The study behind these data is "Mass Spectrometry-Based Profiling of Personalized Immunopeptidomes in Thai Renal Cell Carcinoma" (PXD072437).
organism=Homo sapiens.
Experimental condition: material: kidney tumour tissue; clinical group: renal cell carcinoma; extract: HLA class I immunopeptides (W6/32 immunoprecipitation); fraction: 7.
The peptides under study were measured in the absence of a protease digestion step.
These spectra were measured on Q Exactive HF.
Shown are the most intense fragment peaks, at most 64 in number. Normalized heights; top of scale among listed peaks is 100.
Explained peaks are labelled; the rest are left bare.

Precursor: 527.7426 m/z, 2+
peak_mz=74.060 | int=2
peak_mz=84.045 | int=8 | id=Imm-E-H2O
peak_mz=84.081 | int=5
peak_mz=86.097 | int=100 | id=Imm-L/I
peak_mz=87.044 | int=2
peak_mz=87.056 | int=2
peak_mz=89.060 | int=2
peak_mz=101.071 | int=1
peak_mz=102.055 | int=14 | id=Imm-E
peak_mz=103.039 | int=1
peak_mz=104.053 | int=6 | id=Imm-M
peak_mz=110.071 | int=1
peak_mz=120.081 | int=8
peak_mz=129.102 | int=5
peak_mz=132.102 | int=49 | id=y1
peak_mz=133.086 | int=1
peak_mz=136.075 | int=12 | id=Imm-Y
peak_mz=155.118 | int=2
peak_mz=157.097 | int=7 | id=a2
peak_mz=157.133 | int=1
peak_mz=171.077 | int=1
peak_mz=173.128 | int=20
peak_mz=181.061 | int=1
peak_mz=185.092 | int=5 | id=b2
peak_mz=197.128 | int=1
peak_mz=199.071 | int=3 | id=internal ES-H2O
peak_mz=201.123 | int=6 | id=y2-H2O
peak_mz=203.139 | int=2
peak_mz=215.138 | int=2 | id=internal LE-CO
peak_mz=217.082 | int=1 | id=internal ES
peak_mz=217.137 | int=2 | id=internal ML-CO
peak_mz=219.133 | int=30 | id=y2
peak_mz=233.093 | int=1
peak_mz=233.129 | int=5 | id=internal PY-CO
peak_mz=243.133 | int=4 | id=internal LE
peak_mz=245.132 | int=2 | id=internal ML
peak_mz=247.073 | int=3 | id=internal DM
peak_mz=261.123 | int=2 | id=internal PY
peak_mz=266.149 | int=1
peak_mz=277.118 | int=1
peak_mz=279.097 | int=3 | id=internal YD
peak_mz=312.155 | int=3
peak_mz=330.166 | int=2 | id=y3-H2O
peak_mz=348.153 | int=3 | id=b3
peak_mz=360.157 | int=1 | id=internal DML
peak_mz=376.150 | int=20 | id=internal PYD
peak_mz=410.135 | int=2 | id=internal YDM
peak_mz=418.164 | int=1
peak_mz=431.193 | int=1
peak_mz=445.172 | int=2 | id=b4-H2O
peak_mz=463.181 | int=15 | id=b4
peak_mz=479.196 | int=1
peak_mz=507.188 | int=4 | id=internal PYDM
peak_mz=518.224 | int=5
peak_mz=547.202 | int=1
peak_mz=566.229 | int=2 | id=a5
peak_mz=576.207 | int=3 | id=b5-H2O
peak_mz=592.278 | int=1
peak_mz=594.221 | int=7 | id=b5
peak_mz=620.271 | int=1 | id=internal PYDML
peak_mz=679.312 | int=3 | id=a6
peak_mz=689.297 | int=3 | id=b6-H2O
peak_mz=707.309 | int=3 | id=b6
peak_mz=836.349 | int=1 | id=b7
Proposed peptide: SPYDMLESI
Match confidence: 99%
Molecular formula: C46H71N9O17S | Mass error: +1.7 ppm | Bond coverage: 7 of 8 | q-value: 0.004 | Measured neutral mass: 1053.471 Da | Order taken from the database: S1-P2